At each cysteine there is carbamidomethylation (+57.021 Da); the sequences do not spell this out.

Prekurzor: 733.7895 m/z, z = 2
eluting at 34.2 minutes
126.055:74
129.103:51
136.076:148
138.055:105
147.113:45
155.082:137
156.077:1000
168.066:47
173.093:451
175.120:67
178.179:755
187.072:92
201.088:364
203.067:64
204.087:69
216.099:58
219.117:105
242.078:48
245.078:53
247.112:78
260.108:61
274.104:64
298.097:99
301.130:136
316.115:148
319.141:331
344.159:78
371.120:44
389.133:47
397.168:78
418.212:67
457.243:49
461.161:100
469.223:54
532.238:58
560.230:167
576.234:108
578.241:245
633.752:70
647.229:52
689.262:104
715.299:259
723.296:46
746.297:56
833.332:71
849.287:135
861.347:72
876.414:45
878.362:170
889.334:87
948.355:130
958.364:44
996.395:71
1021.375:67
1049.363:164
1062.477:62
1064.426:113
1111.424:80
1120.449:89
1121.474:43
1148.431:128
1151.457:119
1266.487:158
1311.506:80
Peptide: AEDSGEYHCVYH
Reliability: very high
Mods: only the fixed ones; Elemental formula: C62H83N17O23S; Matched intensity: 65%; Backbone bonds with an ion: 9 of 11; Cleavage: one end was not made by the enzyme; Residues whose order the peaks leave open: A1-E2, G5-E6
Fragment ions: y1 at 156.08 | y2 at 319.14 | y3 at 418.21 | y4 at 578.24 | y5 at 715.30 | y6 at 878.36 | y8 at 1064.43 | y9 at 1151.46 | y9++ at 576.23 | y10 at 1266.49 | y10++ at 633.75 | b2 at 201.09 | b3 at 316.12 | b8 at 889.33 | b9 at 1049.36 | b10 at 1148.43 | b11 at 1311.51 | y2-H2O at 301.13 | y4-H2O at 560.23 | y11-H2O++ at 689.26 | a2 at 173.09 | a9 at 1021.38 | int GE at 187.07 | int DS at 203.07 | int ED at 245.08 | int CV at 260.11 | int SGE at 274.10 | int HC at 298.10 | int EDSG at 389.13 | int HCV at 397.17 | int YHC at 461.16 | immonium Y at 136.08

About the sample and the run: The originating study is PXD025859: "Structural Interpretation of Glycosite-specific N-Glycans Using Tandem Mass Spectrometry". The sample: organism: Mus musculus; material: brain; treatment: fucosidase. Digestion: trypsin. Recorded with HCD fragmentation (instrument: Orbitrap Fusion Lumos).